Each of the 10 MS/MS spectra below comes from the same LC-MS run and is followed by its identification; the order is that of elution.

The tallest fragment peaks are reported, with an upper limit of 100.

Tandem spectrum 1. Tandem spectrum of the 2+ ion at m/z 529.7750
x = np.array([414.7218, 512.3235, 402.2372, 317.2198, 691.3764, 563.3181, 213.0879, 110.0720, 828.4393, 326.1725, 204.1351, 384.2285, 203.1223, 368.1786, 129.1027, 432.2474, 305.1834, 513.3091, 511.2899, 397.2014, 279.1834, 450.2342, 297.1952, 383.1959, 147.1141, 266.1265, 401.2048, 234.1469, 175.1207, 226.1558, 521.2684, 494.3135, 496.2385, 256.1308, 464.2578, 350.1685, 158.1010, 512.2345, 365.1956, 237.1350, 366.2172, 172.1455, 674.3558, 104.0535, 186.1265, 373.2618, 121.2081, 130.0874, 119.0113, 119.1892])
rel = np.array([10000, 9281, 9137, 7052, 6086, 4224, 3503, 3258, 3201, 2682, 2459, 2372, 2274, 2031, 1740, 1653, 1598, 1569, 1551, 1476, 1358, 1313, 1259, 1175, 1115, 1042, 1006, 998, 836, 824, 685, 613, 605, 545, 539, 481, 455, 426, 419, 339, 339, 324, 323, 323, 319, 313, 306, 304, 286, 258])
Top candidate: MVHQLSSTR, near certain
Matched intensity: 39%; From protein: Acyl-CoA dehydrogenase (C3Y92_01775, A0A4P6HGH3); Position in protein: 235-243
Ion assignments: imm M at 104.0535; imm H at 110.0720; y1+ at 175.1207; a2+ at 203.1223; b3-H2O+ at 350.1685; internal VHQ at 365.1956; b3+ at 368.1786; b7-H2O++ at 383.1959; y7++ at 414.7218; y4+ at 450.2342; y8++ at 464.2578; b4+ at 496.2385; prec-NH3++ at 521.2684; y5+ at 563.3181; y6-NH3+ at 674.3558; y6+ at 691.3764; y7+ at 828.4393

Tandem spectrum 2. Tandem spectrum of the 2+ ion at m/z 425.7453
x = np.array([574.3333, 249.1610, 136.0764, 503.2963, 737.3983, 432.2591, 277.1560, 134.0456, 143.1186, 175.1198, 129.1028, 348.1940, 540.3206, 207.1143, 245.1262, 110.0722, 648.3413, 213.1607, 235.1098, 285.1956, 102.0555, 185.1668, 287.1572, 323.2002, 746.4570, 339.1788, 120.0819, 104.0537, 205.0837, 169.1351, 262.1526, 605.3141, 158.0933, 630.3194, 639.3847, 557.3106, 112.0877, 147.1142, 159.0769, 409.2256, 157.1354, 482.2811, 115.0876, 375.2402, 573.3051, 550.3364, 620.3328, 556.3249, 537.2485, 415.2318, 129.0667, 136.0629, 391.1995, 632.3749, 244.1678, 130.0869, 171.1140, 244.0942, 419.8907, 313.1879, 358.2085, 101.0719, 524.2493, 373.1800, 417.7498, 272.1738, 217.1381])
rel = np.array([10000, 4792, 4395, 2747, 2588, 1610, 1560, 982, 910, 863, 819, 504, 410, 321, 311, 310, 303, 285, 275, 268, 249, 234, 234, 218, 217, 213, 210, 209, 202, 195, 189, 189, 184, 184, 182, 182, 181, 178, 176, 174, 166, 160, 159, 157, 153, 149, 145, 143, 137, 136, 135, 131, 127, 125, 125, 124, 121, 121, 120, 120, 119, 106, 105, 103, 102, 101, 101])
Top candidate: LYAAGISR, near certain
Matched intensity: 78%
Ion assignments: internal AG-CO at 101.0719; imm R-NH3 at 112.0877; internal AG at 129.0667; imm Y at 136.0764; internal GI-CO at 143.1186; y1-NH3+ at 158.0933; internal GI at 171.1140; y1+ at 175.1198; internal YA-CO at 207.1143; internal YA at 235.1098; y2-NH3+ at 245.1262; a2+ at 249.1610; y2+ at 262.1526; b2+ at 277.1560; internal AAGI at 313.1879; b3+ at 348.1940; y3-NH3+ at 358.2085; y3+ at 375.2402; y4-NH3+ at 415.2318; y4+ at 432.2591; y5+ at 503.2963; y6-H2O+ at 556.3249; y6-NH3+ at 557.3106; y6+ at 574.3333; y7+ at 737.3983

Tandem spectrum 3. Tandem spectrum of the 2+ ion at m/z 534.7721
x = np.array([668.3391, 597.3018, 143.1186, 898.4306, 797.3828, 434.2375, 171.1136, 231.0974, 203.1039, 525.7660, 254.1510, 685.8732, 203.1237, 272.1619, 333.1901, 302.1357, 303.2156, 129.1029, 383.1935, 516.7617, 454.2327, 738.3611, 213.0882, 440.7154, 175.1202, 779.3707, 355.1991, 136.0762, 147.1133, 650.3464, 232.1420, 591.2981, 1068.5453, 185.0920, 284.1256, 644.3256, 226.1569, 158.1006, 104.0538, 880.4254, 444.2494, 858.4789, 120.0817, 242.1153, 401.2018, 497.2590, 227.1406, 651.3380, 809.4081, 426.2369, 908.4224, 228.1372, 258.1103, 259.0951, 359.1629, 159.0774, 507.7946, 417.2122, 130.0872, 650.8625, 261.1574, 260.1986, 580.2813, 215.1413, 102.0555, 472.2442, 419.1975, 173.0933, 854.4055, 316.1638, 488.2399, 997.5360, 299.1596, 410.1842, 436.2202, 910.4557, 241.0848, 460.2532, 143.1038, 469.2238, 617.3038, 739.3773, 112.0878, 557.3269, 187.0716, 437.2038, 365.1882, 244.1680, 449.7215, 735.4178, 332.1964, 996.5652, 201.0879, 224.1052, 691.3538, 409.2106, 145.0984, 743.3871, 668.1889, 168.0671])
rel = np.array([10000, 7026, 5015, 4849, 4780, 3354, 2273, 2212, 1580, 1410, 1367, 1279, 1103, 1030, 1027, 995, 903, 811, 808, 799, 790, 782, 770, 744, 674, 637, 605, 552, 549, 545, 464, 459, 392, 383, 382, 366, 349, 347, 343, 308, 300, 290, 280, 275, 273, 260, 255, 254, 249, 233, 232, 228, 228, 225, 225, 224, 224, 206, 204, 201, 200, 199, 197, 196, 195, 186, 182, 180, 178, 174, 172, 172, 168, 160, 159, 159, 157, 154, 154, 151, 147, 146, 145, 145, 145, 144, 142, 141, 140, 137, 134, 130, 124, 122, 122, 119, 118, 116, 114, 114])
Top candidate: GLTEAYTTGR, near certain
Matched intensity: 76%; From protein: DNA gyrase subunit A (gyrA, A0A4P6HF42); Position in protein: 222-231
Ion assignments: imm E at 102.0555; imm R-NH3 at 112.0878; imm Y at 136.0762; a2+ at 143.1186; b2+ at 171.1136; internal EA-CO at 173.0933; y1+ at 175.1202; internal TT-H2O at 185.0920; internal EA at 201.0879; internal TT at 203.1039; internal TE-H2O at 213.0882; internal LT at 215.1413; internal TE at 231.0974; y2+ at 232.1420; a3+ at 244.1680; b3-H2O+ at 254.1510; b3+ at 272.1619; internal TEA-H2O at 284.1256; internal TEA at 302.1357; y3-NH3+ at 316.1638; y3+ at 333.1901; b4-H2O+ at 383.1935; b4+ at 401.2018; y4-NH3+ at 417.2122; y4+ at 434.2375; internal AYTT at 437.2038; y8-H2O++ at 440.7154; a5+ at 444.2494; y8++ at 449.7215; b5-H2O+ at 454.2327; b5+ at 472.2442; y9-H2O++ at 497.2590; prec-H2O++ at 525.7660; y5-NH3+ at 580.2813; y5+ at 597.3018; y6+ at 668.3391; y7-H2O+ at 779.3707; y7+ at 797.3828; y8-H2O+ at 880.4254; y8+ at 898.4306
Likely interfering peptide: GTTAFMQAGGK, charge 2, m/z 534.76; its peaks: y1+ at 147.1133; b2+ at 159.0774; y3+ at 261.1574; y4+ at 332.1964; y5+ at 460.2532; y6+ at 591.2981; y7+ at 738.3611; y9+ at 910.4557

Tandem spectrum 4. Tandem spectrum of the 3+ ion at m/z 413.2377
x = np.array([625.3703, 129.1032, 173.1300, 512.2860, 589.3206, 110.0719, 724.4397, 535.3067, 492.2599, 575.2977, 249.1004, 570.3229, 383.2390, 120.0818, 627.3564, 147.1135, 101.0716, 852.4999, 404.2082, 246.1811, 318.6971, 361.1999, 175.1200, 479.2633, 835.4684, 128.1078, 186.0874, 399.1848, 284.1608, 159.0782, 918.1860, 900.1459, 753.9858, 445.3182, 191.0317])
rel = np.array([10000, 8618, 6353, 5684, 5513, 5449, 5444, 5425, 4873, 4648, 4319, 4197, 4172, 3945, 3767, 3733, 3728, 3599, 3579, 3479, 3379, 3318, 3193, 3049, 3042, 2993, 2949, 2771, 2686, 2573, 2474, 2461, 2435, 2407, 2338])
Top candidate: VTGQQVLEHVK, near certain
Matched intensity: 47%; From protein: Sigma-54-dependent Fis family transcriptional regulator (C3Y92_19785, A0A4P6HPX4); Position in protein: 59-69
Ion assignments: imm Q at 101.0716; imm H at 110.0719; y1-H2O+ at 129.1032; y1+ at 147.1135; a2+ at 173.1300; y2+ at 246.1811; y3+ at 383.2390; internal VLEH at 479.2633; y4+ at 512.2860; y5+ at 625.3703; y6+ at 724.4397; y7-NH3+ at 835.4684; y7+ at 852.4999

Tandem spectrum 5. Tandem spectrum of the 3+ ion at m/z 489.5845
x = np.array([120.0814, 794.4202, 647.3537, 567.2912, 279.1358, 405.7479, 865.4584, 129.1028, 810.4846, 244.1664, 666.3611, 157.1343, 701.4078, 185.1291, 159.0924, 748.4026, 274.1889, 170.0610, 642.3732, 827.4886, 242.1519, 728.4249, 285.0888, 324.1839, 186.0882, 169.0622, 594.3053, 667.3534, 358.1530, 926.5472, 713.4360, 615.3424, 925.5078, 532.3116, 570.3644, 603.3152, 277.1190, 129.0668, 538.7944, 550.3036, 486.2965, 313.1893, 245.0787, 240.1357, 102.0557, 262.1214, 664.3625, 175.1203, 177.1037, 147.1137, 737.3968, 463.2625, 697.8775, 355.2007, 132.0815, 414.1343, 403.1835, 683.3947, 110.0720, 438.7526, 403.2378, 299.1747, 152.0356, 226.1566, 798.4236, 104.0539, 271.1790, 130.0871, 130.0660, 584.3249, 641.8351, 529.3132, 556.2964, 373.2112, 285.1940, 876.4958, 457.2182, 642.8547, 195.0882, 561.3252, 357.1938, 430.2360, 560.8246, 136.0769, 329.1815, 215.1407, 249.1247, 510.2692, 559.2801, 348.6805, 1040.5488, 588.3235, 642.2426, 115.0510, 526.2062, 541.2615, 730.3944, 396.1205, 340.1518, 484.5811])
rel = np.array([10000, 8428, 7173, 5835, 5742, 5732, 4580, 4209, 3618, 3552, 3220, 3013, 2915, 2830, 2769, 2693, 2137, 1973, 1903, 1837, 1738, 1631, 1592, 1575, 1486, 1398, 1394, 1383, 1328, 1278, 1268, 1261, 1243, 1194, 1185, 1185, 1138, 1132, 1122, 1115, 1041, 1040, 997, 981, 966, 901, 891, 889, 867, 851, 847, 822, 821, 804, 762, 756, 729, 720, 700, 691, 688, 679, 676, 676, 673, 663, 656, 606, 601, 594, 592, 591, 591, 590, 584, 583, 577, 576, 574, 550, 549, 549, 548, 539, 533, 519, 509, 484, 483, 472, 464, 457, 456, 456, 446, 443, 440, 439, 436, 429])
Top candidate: GGFEAEKTPFEVR, near certain
Matched intensity: 23%; From protein: (Fe-S)-binding protein (C3Y92_09480, A0A4P6HN49); Position in protein: 694-706
Ion assignments: imm E at 102.0557; b2+ at 115.0510; imm F at 120.0814; y1+ at 175.1203; b3+ at 262.1214; y2+ at 274.1889; y5++ at 324.1839; internal AEK at 329.1815; y3+ at 403.2378; y7-NH3++ at 430.2360; y7++ at 438.7526; y9++ at 538.7944; y4+ at 550.3036; y10-H2O++ at 594.3053; y10++ at 603.3152; y5+ at 647.3537; y6-H2O+ at 730.3944; y6+ at 748.4026; y7+ at 876.4958
Likely interfering peptide: IAGAVGFSTR, charge 2, m/z 489.77; its peaks: b2+ at 185.1291; b3+ at 242.1519; b4+ at 313.1893; y4+ at 510.2692; y5+ at 567.2912; y6+ at 666.3611; y7+ at 737.3968; y8+ at 794.4202; y9+ at 865.4584

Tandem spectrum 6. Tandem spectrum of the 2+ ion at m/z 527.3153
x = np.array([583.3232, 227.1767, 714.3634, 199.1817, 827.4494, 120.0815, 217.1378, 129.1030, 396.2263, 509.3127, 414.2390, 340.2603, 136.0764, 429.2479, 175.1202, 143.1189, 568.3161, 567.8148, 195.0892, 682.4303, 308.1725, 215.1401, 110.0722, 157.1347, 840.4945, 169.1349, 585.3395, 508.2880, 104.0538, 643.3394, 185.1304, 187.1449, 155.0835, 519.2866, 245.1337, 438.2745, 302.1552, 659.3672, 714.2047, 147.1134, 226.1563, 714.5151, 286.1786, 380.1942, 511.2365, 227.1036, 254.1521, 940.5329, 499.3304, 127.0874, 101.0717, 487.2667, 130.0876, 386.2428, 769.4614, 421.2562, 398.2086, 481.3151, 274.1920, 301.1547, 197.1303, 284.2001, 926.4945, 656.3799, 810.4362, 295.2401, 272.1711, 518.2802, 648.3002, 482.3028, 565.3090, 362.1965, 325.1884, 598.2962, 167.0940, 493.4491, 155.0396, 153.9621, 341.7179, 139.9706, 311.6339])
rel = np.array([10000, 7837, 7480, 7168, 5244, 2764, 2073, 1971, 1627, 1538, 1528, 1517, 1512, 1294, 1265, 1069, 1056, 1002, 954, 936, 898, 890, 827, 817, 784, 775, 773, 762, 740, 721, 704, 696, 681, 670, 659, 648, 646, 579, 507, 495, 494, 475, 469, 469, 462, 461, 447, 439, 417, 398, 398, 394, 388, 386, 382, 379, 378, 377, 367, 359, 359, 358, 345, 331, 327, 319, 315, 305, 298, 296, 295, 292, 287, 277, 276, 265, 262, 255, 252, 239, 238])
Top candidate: LLIMGPPGAGK, near certain
Matched intensity: 56%
Ion assignments: imm M at 104.0538; internal GP-CO at 127.0874; y1-H2O+ at 129.1030; y1-NH3+ at 130.0876; y1+ at 147.1134; internal GP at 155.0835; a2+ at 199.1817; internal IM-CO at 217.1378; b2+ at 227.1767; internal IM at 245.1337; internal IMG at 302.1552; b3+ at 340.2603; internal PPGAG at 380.1942; y5+ at 429.2479; y7+ at 583.3232; y8+ at 714.3634; y9+ at 827.4494; y10+ at 940.5329

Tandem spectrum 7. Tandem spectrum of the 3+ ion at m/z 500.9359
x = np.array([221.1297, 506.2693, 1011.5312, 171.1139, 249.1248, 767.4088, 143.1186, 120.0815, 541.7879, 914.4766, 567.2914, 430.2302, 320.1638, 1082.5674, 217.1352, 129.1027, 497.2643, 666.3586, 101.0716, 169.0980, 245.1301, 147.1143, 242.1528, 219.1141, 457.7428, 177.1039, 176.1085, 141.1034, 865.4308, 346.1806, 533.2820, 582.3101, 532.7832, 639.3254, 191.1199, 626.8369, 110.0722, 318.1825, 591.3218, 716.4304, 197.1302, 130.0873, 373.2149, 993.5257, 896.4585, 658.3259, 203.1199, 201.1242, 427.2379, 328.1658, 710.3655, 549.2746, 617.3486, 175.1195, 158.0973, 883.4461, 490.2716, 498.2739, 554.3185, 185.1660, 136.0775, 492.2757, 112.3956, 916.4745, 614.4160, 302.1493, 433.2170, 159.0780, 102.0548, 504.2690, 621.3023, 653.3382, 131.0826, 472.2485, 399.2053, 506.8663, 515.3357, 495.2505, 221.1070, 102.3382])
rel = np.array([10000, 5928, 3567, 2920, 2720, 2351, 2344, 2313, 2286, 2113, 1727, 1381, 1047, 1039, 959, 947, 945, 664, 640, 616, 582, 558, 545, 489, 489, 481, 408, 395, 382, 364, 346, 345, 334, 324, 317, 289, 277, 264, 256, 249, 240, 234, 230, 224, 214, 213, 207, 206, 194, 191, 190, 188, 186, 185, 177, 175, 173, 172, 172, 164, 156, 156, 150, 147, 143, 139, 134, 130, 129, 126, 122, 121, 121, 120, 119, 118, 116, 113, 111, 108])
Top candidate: TFAVAPFTVHGPEK, near certain
Matched intensity: 88%; From protein: VCBS repeat-containing protein (C3Y92_03105, A0A4P6HGS3); Position in protein: 28-41
Ion assignments: imm E at 102.0548; imm H at 110.0722; imm F at 120.0815; y1-H2O+ at 129.1027; y1-NH3+ at 130.0873; internal AP-CO at 141.1034; internal AV-CO at 143.1186; y1+ at 147.1143; internal AP at 169.0980; internal AV at 171.1139; internal FA-CO at 191.1199; internal TV at 201.1242; internal PF-CO at 217.1352; internal FA at 219.1141; a2+ at 221.1297; internal AVA at 242.1528; internal PF at 245.1301; b2+ at 249.1248; b3-H2O+ at 302.1493; internal FAV at 318.1825; b3+ at 320.1638; internal PFT-H2O at 328.1658; internal PFT at 346.1806; y4+ at 430.2302; y8++ at 457.7428; b5+ at 490.2716; y9-H2O++ at 497.2643; y9++ at 506.2693; y10-H2O++ at 532.7832; y10-H2O++ isotope at 533.2820; y10++ at 541.7879; y5+ at 567.2914; internal PFTVH at 582.3101; y11++ at 591.3218; y12++ at 626.8369; internal PFTVHG at 639.3254; y6+ at 666.3586; y7+ at 767.4088; y8+ at 914.4766; y9-H2O+ at 993.5257; y9+ at 1011.5312; y10+ at 1082.5674

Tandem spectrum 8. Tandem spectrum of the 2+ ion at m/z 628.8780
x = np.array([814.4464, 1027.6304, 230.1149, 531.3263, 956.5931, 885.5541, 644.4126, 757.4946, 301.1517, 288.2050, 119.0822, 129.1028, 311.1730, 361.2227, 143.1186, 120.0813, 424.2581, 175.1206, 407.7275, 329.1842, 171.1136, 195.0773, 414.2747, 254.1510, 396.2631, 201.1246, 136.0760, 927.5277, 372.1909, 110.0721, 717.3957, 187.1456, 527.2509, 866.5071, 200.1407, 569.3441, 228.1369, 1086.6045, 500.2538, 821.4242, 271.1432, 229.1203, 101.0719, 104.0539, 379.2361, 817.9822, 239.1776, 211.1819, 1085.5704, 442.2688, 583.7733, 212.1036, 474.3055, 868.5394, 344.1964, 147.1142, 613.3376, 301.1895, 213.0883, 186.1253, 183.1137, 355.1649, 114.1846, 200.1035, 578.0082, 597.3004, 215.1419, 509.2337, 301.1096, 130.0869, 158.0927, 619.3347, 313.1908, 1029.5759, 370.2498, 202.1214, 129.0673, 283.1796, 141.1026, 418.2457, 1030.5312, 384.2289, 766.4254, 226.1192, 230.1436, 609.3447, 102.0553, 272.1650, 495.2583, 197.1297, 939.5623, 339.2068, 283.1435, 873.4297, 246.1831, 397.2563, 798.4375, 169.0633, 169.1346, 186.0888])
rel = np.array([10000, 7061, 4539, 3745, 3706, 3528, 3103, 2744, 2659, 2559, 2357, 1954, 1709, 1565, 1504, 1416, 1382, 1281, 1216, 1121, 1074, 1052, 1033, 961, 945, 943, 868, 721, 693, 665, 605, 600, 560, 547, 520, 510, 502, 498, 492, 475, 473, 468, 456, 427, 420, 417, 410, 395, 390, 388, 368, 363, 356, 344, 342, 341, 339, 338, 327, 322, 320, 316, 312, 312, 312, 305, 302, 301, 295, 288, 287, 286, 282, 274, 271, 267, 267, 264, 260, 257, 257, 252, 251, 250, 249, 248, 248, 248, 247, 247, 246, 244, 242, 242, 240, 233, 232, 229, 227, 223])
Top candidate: TQAAQLLGISVR, very likely
Matched intensity: 49%; From protein: Sigma-54-dependent Fis family transcriptional regulator (C3Y92_14255, A0A4V0YR25); Position in protein: 473-484
Ion assignments: imm Q at 101.0719; internal LG-CO at 143.1186; y1-NH3+ at 158.0927; internal LG at 171.1136; y1+ at 175.1206; internal IS-H2O at 183.1137; internal QA at 200.1035; internal IS at 201.1246; a2+ at 202.1214; b2-H2O+ at 212.1036; b2-NH3+ at 213.0883; b2+ at 230.1149; internal QAA at 271.1432; b3-H2O+ at 283.1435; b3+ at 301.1517; internal AQL at 313.1908; y3-NH3+ at 344.1964; b4-NH3+ at 355.1649; y3+ at 361.2227; y7-H2O++ at 370.2498; b4+ at 372.1909; internal AAQL at 384.2289; y4+ at 474.3055; b5+ at 500.2538; y5+ at 531.3263; y11-H2O++ at 569.3441; b6+ at 613.3376; y6+ at 644.4126; y7+ at 757.4946; b8-NH3+ at 766.4254; y8-NH3+ at 868.5394; y8+ at 885.5541; y9-NH3+ at 939.5623; y9+ at 956.5931; y10+ at 1027.6304

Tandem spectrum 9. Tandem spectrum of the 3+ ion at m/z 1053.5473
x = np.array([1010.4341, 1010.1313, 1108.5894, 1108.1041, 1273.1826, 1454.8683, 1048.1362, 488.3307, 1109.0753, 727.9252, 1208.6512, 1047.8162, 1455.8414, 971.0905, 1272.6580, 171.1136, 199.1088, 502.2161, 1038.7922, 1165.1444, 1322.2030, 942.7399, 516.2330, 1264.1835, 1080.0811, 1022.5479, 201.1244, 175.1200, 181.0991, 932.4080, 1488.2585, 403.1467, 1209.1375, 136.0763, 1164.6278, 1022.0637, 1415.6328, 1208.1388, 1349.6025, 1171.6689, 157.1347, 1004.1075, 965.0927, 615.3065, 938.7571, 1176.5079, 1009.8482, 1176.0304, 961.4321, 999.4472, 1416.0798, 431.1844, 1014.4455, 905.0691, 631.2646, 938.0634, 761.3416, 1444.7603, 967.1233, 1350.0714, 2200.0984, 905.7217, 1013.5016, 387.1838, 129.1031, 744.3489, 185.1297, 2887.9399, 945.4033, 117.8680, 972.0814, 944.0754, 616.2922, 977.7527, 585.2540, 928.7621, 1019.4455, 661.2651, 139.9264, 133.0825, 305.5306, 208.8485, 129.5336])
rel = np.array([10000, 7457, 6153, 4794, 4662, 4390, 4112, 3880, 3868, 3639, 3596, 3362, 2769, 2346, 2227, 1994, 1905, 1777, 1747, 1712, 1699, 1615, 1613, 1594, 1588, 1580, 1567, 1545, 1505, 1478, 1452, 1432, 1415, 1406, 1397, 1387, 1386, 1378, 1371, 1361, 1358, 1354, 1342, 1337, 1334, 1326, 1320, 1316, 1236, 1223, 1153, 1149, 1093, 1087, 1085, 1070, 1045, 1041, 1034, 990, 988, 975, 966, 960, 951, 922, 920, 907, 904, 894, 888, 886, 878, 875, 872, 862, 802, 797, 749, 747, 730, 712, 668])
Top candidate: IASDEVESLGDTSTLADPSVVNELIDGKKR, very likely
Matched intensity: 23%; From protein: Acetyl-coenzyme A synthetase (acs, A0A4P6HJB5); Position in protein: 628-657
Ion assignments: a2+ at 157.1347; y1+ at 175.1200; b2+ at 185.1297; b4+ at 387.1838; y4+ at 488.3307; b5+ at 516.2330; b6+ at 615.3065; y13++ at 727.9252; b7+ at 744.3489; y19++ at 1022.0637; y21++ at 1108.1041; y22++ at 1164.6278; y10+ at 1171.6689; y23++ at 1208.1388; y24++ at 1272.6580; y25++ at 1322.2030; y13+ at 1454.8683

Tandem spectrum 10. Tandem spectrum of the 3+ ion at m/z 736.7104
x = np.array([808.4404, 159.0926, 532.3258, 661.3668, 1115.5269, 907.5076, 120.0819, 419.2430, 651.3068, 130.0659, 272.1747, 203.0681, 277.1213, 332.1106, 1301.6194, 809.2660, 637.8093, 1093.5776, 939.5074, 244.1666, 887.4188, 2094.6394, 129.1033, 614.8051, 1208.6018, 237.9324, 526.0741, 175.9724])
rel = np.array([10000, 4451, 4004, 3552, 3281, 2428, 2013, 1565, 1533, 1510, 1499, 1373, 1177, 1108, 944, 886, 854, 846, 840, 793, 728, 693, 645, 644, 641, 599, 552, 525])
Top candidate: SDEAGIAKDIDWVFELFPR, near certain
Matched intensity: 83%; From protein: ABC transporter ATP-binding protein (C3Y92_17480, A0A4P6HNV0); Position in protein: 105-123
Ion assignments: imm F at 120.0819; imm W at 159.0926; b2+ at 203.0681; y2+ at 272.1747; internal FE at 277.1213; b3+ at 332.1106; y3+ at 419.2430; y4+ at 532.3258; b12++ at 651.3068; y5+ at 661.3668; y6+ at 808.4404; b9+ at 887.4188; y7+ at 907.5076; y8+ at 1093.5776; b11+ at 1115.5269; y9+ at 1208.6018; b12+ at 1301.6194

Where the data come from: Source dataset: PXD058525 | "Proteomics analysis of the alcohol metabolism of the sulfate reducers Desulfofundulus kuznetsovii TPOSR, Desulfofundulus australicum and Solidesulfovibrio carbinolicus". The sample: material: cells; genotype: wild type; treatment: electron donor: methanol; dose: 20 mM; medium: sulfate basal medium with cobalt and vitamin B12; time: mid-exponential phase. Protease for the digest: trypsin. Instrument used: Orbitrap Exploris 480. Fragmentation used: HCD.